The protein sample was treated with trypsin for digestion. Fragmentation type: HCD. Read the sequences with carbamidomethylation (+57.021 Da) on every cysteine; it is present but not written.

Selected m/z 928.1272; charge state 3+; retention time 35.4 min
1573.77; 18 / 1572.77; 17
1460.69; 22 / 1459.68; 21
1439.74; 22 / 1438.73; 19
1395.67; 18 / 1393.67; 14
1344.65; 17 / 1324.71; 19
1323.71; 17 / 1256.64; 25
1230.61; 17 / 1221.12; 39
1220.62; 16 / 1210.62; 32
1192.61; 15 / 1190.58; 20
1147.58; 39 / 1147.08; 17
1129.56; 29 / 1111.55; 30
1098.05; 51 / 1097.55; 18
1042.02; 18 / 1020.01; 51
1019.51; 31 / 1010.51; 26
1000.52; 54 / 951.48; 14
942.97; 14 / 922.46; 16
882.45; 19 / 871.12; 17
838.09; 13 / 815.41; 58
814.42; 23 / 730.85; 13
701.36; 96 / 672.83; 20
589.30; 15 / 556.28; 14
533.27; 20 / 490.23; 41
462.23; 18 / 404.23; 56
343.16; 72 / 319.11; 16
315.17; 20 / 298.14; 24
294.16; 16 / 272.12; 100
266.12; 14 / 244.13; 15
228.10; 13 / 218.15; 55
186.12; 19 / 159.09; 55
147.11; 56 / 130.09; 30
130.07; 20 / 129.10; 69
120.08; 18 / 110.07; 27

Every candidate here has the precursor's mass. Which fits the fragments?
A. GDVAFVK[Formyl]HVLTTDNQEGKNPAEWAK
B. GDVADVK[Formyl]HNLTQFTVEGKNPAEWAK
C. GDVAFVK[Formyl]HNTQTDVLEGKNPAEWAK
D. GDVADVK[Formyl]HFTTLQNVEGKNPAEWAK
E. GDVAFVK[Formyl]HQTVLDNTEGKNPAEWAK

Selected: E, GDVAFVK[Formyl]HQTVLDNTEGKNPAEWAK. Matched ions (b and y): 17 for A, 11 for B, 17 for C, 11 for D and 28 for E.

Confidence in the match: 90%
Marked peaks:
- 110.07: imm H
- 120.08: imm F
- 129.10: y1-18
- 130.09: y1-17
- 147.11: y1
- 159.09: imm W
- 186.12: int(GK)
- 218.15: y2
- 244.13: a3
- 266.12: int(HQ)
- 272.12: b3
- 294.16: int(K[Formyl]H)
- 298.14: int(PAE)
- 315.17: a4
- 343.16: b4
- 404.23: y3
- 462.23: a5
- 490.23: b5
- 533.27: y4
- 556.28: b10^2
- 589.30: b6
- 672.83: y12^2
- 701.36: y6
- 815.41: y7
- 882.45: b8
- 922.46: parent-17^3
- 1000.52: y9
- 1010.51: b9
- 1019.51: y18^2
- 1020.01: y18^2 M+1
- 1097.55: y19^2
- 1111.55: b10
- 1129.56: y10
- 1147.08: y20^2
- 1147.58: y20^2 M+1
- 1192.61: b11-18
- 1210.62: b11
- 1220.62: y21^2
- 1221.12: y21^2 M+1
- 1230.61: y11
- 1323.71: b12
- 1324.71: b12 M+1
- 1344.65: y12
- 1438.73: b13
- 1439.74: b13 M+1
- 1459.68: y13
- 1460.69: y13 M+1
- 1572.77: y14
- 1573.77: y14 M+1